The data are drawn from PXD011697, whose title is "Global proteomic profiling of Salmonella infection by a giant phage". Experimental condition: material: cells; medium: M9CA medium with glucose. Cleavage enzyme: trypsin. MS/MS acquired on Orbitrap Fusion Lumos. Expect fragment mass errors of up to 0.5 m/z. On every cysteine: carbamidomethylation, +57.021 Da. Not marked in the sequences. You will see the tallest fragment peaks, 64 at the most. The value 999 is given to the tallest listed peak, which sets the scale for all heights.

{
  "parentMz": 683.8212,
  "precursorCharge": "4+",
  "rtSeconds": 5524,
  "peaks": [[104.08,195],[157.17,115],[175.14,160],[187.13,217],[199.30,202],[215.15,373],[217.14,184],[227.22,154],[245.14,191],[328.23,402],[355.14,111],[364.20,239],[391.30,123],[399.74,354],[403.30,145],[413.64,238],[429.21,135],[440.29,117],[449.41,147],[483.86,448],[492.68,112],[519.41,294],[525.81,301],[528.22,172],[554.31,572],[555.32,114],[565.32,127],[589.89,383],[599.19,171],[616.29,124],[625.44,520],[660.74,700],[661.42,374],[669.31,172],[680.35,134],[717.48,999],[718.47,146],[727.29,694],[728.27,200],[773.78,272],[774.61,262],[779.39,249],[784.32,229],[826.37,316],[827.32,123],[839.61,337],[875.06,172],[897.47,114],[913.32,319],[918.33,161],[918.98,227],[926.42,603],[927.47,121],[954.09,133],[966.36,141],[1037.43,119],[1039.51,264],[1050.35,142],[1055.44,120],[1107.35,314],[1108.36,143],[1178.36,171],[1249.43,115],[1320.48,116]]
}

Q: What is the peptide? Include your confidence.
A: TMSHAAQVASAMILAAAGHEDDFMTR
Conf.: high
Other possibilities: n/a

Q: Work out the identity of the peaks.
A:
y(1) 175.14
y(4) 554.31
y(5) 669.31
y(6) 784.32
y(7) 913.32
y(8) 1050.35
y(8)(2+) 525.81
y(9) 1107.35
y(10) 1178.36
y(10)(2+) 589.89
y(11) 1249.43
y(11)(2+) 625.44
y(12) 1320.48
y(12)(2+) 660.74
y(13)(2+) 717.48
y(14)(2+) 773.78
y(15)(2+) 839.61
y(16)(2+) 875.06
y(17)(2+) 918.33
y(18)(2+) 954.09
b(5) 528.22
b(6) 599.19
b(7) 727.29
b(7)(2+) 364.20
b(8) 826.37
b(8)(2+) 413.64
b(9) 897.47
b(9)(2+) 449.41
b(10)(2+) 492.68
b(11) 1055.44
y(1)-18 157.17
b(2)-18 215.15
b(11)-18 1037.43
a(4) 429.21
immonium M 104.08
y(4) M+1 555.32
b(7) M+1 728.27
b(8) M+1 827.32
y(9) M+1 1108.36